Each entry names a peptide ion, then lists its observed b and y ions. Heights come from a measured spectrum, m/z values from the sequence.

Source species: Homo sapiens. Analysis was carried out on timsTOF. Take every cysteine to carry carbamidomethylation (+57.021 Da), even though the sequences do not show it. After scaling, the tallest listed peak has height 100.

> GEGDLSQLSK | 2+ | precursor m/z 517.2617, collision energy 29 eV
472.2038 (62.01) (b5+), 475.2875 (75.93) (y4+), 562.3195 (83.54) (y5+), 675.4036 (100.00) (y6+), 687.2944 (60.74) (b7+)
790.4305 (65.82) (y7+), 847.4520 (96.19) (y8+)

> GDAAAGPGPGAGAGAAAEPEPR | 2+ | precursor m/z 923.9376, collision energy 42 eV
272.1717 (51.22) (y2+), 443.1885 (43.90) (b6+), 498.2671 (100.00) (y4+), 540.2413 (46.34) (b7+), 597.2627 (50.39) (b8+)
627.3097 (68.31) (y5+), 694.3155 (82.13) (b9+), 698.3468 (39.84) (y6+), 769.3839 (33.33) (y7+), 822.3741 (9.75) (b11+)
840.4210 (50.39) (y8+), 897.4424 (47.14) (y9+), 968.4796 (8.13) (y10+), 1025.5011 (30.08) (y11+), 1250.6124 (34.16) (y14+)
1461.7081 (25.20) (y17+)

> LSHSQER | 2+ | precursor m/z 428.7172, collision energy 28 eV
338.1823 (50.34) (b3+), 432.2201 (40.53) (y3+), 519.2521 (100.00) (y4+), 656.3110 (30.05) (y5+), 743.3431 (30.05) (y6+)

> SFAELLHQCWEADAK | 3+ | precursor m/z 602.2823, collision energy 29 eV
218.1499 (100.00) (y2+), 306.1448 (75.88) (b3+), 572.7457 (89.31) (y9++), 629.2877 (91.06) (y10++), 685.8297 (74.12) (y11++)
719.3359 (75.00) (y6+), 750.3510 (65.19) (y12++), 785.8696 (88.38) (y13++), 794.3484 (8.04) (b13++), 798.4145 (62.50) (b7+)
879.3665 (48.22) (y7+), 1007.4251 (8.04) (y8+), 1144.4840 (50.00) (y9+), 1257.5681 (37.50) (y10+)

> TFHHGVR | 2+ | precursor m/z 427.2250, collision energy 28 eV
274.1874 (38.31) (y2+), 331.2088 (100.00) (y3+), 386.1823 (39.26) (b3+), 468.2677 (38.31) (y4+), 605.3267 (85.99) (y5+)

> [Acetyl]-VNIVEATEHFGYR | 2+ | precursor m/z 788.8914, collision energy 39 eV
369.2133 (10.16) (b3+), 395.2037 (53.47) (y3+), 597.3243 (100.00) (b5+), 668.3614 (75.93) (b6+), 679.3311 (50.24) (y5+)
909.4213 (39.58) (y7+), 980.4584 (44.38) (y8+), 1035.5105 (21.92) (b9+), 1208.5695 (22.46) (y10+), 1402.6638 (45.46) (b12+)

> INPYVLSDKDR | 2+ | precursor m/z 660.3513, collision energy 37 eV
325.1870 (18.13) (b3+), 418.2408 (46.14) (y3+), 587.3188 (12.63) (b5+), 620.2998 (69.78) (y5+), 733.3839 (44.51) (y6+)
832.4523 (100.00) (y7+), 995.5156 (36.25) (y8+), 1092.5684 (29.66) (y9+)

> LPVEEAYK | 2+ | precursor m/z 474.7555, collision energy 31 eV
310.1761 (24.01) (y2+), 381.2133 (38.72) (y3+), 439.2551 (33.69) (b4+), 510.2558 (46.61) (y4+), 568.2977 (7.53) (b5+)
639.2985 (100.00) (y5+), 639.3348 (12.55) (b6+), 738.3668 (94.63) (y6+), 835.4196 (41.21) (y7+)

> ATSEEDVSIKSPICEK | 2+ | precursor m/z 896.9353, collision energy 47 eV
436.1860 (100.00) (y3+), 518.2093 (35.79) (b5+), 549.2701 (65.28) (y4+), 633.2362 (62.11) (b6+), 646.3229 (25.27) (y5+)
732.3046 (92.63) (b7+), 733.3549 (55.81) (y6+), 861.4499 (89.45) (y7+), 974.5339 (31.57) (y8+), 1061.5659 (56.84) (y9+)
1147.5477 (85.25) (b11+), 1160.6344 (43.16) (y10+)

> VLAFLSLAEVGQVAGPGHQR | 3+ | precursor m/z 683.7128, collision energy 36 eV
284.1969 (90.48) (b3+), 431.2653 (81.88) (b4+), 594.3107 (37.13) (y5+), 617.8180 (32.37) (y12++), 651.3322 (47.61) (y6+)
653.3365 (78.08) (y13++), 709.8786 (75.24) (y14++), 722.3693 (100.00) (y7+), 744.4655 (8.57) (b7+), 753.3946 (81.88) (y15++)
809.9366 (52.39) (y16++), 821.4377 (45.70) (y8+), 918.9894 (46.66) (y18++), 1006.5177 (77.15) (y10+), 1105.5861 (20.00) (y11+)
1305.6658 (63.82) (y13+)

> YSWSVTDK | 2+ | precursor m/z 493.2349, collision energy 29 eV
363.1874 (89.40) (y3+), 437.1819 (59.28) (b3+), 462.2558 (65.48) (y4+), 549.2878 (58.40) (y5+), 735.3672 (100.00) (y6+)
822.3992 (62.84) (y7+)